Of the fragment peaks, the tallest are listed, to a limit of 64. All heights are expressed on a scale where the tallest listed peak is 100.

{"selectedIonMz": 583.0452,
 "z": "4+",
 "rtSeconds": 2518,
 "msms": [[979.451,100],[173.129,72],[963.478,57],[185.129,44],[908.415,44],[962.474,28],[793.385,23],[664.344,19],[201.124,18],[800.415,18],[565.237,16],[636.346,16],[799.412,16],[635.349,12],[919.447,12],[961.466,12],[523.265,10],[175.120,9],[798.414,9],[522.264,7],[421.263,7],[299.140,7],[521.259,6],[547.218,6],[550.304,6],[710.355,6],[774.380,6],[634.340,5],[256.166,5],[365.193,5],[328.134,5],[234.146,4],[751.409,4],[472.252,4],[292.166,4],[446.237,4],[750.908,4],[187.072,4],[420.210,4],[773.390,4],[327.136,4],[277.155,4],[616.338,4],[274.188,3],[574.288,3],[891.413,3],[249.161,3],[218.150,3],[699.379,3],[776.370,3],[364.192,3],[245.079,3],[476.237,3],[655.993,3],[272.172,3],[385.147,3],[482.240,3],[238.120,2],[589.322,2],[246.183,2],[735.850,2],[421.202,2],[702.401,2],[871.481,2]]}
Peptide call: TVYKGPNC[Carbamidomethyl]IE[Methyl]HNEALLEEAK [unlikely, 15%]; or TVYKGPNC[Carbamidomethyl]IEHNE[Methyl]ALLEEAK [unlikely, 15%]; or anything else [likely, 70%]
Assignments, taking the likeliest candidate:
a2 173.13
b2 201.12
y2 218.15
b3 364.19
y4 476.24
y5 589.32
y17+++ 655.99
y6 702.40
y18+++ 710.36
y13-H2O++ 776.37
y16++ 919.45

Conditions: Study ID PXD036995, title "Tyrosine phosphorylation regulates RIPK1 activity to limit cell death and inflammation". Sample organism: Homo sapiens. Sample conditions: strain: HEK293T; material: cells; genotype: overexpression of Flag-tagged human RIPK1; treatment: anti-Flag pull-down of Flag-RIPK1; extract: anti-Flag immunoprecipitate, in-gel tryptic digest. The proteins underwent trypsin digestion. Note that the data were acquired on Orbitrap Fusion with HCD fragmentation.